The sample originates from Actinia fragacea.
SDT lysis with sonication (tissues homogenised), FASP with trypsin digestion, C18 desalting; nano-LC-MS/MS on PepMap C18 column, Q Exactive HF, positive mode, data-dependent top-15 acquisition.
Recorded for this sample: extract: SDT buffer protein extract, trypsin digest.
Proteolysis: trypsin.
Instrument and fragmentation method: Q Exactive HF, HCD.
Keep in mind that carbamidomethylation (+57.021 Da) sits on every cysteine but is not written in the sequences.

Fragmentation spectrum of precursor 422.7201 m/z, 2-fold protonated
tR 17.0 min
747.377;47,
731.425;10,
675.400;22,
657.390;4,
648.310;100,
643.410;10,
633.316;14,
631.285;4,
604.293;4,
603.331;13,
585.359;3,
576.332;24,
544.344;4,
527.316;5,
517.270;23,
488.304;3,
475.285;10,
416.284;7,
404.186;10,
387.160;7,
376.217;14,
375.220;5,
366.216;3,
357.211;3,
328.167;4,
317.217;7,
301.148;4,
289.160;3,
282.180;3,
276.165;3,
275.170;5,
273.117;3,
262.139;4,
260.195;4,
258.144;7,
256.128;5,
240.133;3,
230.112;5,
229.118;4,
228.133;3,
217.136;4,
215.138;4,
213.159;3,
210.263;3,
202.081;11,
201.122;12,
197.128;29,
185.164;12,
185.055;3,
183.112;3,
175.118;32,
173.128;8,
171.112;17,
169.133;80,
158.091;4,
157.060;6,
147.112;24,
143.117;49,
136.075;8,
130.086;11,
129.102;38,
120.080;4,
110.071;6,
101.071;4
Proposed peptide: PVMINDR, secure
Modified residues: none
Precursor error: -1.9 ppm
Share of listed intensity explained: 44%
Precursor neutral mass: 843.426 Da
Assignments: y_1 = 175.118 | y_3 = 404.186 | y_4 = 517.270 | y_5 = 648.310 | y_6 = 747.377 | b_2 = 197.128 | b_3 = 328.167 | y_1-17 = 158.091 | y_2-17 = 273.117 | y_3-17 = 387.160 | y_5-17 = 631.285 | a_2 = 169.133 | int(IN) = 228.133